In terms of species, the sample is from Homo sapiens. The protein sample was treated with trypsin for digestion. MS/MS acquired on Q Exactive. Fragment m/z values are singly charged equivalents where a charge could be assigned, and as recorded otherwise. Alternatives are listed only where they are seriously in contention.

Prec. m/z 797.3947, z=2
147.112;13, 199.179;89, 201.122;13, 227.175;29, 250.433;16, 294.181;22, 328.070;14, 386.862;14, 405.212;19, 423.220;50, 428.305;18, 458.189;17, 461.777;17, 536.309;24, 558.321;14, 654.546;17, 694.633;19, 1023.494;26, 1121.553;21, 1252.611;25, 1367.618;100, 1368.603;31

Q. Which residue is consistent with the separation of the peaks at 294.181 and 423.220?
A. For a gap of 129.039, the match is glutamate (E), with residue mass 129.043.

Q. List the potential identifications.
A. LLDDNMDQLIEFK, probability 0.99

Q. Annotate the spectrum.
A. y11 1367.62 | a2 199.18 | y3 423.22 | b2 227.18 | y10 1252.61 | y4 536.31 | y2 294.18 | y3-H2O 405.21 | internal LDDN 458.19 | y1 147.11

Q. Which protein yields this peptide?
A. TBC1 domain family member 8 (TBC1D8, O95759), residues 887 to 899.